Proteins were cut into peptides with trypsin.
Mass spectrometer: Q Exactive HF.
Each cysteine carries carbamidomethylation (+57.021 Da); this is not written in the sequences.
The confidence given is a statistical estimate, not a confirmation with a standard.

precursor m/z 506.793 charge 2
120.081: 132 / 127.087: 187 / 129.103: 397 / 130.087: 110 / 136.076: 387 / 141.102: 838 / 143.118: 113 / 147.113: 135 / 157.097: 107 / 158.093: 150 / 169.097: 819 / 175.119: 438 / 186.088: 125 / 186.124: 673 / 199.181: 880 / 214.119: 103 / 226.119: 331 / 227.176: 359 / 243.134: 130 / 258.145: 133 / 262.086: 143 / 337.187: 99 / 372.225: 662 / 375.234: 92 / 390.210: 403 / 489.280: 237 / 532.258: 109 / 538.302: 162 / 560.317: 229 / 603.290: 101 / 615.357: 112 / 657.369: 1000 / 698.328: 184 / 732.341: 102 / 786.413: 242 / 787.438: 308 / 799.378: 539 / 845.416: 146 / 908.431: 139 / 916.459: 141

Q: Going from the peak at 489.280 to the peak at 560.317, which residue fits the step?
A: Gap of 71.037 observed, consistent with residue mass 71.037 for alanine (A).

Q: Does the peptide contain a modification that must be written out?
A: No, nothing to report.

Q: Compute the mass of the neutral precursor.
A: Mass (neutral) 1011.571 Da, computed as (m/z − 1.00728) × 2.

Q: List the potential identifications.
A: ILEPAVGTGR - high

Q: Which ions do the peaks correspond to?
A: y1 +R (175.119) | y4 +GTG (390.210) | y5 +V (489.280) | y6 +A (560.317) | y7 +P (657.369) | y8 +E (786.413) | b2 +IL (227.176) | y1-NH3 (158.093) | a2 (199.181) | int(VGT) (258.145)
Probable co-eluting peptide: NVTCYLSR, charge 2, m/z 506.75; its peaks: b2 (214.119) | y3 (375.234) | y4 (538.302) | y5 (698.328) | y6 (799.378)